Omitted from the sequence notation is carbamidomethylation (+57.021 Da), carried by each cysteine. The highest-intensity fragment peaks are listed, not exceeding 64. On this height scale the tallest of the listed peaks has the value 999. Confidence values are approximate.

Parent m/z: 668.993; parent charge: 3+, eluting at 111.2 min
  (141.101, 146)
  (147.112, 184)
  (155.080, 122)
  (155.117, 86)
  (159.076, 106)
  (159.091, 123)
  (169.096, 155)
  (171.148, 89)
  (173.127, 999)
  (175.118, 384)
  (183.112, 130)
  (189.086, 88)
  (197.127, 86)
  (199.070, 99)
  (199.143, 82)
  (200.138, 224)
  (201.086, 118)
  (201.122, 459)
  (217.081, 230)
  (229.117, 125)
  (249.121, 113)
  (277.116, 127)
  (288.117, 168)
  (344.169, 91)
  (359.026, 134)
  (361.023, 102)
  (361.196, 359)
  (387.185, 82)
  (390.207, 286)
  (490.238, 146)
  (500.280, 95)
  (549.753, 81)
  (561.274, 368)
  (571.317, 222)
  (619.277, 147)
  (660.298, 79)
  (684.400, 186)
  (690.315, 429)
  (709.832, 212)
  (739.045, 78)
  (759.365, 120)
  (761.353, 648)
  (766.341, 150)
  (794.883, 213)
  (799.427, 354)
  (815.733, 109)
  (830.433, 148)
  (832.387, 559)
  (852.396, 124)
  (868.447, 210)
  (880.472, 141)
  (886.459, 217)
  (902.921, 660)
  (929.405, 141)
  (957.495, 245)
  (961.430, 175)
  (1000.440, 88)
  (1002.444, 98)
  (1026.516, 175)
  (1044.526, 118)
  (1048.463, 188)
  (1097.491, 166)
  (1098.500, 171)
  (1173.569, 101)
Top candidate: TRLEALDSASEAAEAEWR [very high, 99%]
Modifications: none | Molecular formula: C84H133N25O32 | Calculated monoisotopic mass: 2003.9548 Da | Cleavages seen: 14 of 17 | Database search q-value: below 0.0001 | Taxon: Sparus aurata | Residues the ladder does not order: T1-E4
Peak annotations:
159.076  internal-SA
159.091  immonium W
175.118  y1
189.086  internal-SE-CO
199.070  internal-SE-H2O
201.086  internal-EA
201.122  internal-LD-CO
217.081  internal-SE
229.117  internal-LD
288.117  internal-ASE
344.169  y2-NH3
361.196  y2
387.185  internal-ALDS
490.238  y3
500.280  b4
561.274  y4
571.317  b5
684.400  b6
690.315  y5
761.353  y6
799.427  b7
832.387  y7
868.447  b8-H2O
886.459  b8
957.495  b9
961.430  y8
1026.516  b10-H2O
1044.526  b10
1048.463  y9
1173.569  b11

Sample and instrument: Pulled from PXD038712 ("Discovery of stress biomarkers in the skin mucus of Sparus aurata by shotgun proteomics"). Organism(s): Sparus aurata. Recorded for this sample: material: skin mucus; treatment: hypoxia. Enzymatic digestion was performed using trypsin. Instrument | Q Exactive.